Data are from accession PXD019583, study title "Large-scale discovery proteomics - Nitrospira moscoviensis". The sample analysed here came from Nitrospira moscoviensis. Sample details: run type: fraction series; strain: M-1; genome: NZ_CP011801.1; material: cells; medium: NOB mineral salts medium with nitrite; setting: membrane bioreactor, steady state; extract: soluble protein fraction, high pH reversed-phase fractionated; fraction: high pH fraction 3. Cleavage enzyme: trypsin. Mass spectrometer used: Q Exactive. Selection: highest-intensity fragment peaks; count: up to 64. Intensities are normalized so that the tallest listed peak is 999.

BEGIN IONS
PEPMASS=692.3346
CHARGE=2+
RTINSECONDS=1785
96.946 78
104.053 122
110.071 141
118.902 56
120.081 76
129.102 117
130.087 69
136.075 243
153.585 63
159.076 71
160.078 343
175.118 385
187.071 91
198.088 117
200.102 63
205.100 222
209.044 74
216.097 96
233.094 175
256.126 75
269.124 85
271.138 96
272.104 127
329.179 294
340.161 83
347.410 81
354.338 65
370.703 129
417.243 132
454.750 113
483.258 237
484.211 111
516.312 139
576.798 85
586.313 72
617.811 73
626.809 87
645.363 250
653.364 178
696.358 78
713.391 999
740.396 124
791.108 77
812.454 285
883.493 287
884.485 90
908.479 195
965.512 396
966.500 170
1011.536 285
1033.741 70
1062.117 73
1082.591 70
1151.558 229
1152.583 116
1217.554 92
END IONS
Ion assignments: {"imm(M)": 104.053, "imm(H)": 110.071, "y1": 175.118, "a2": 205.100, "b2": 233.094, "int PAS": 256.126, "b3-H2O": 272.104, "y6 2+": 370.703, "y3": 417.243, "y8 2+": 454.750, "y9 2+": 483.258, "b10 2+": 484.211, "y4": 516.312, "y12-H2O 2+": 617.811, "y12 2+": 626.809, "y5": 653.364, "y6": 740.396, "y8": 908.479, "y9": 965.512, "y11": 1151.558}
Suggested sequence: MTGEGPASHVLER
Match confidence: 0.99
Modified residues: none
Elemental formula: C57H94N18O20S
Error: -4.8 ppm
Share of listed intensity explained: 39%
Backbone bonds with an ion: 9 of 12
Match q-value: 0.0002
Protein: RDD domain-containing protein (NITMOv2_0867, A0A0K2G9M6)
Observed mass: 1382.655 Da
Probably co-isolated: GSASAGAAVPASPSVR [z=2] - b3 216.097, y7 713.391, y8 812.454, y9 883.493, y12 1082.591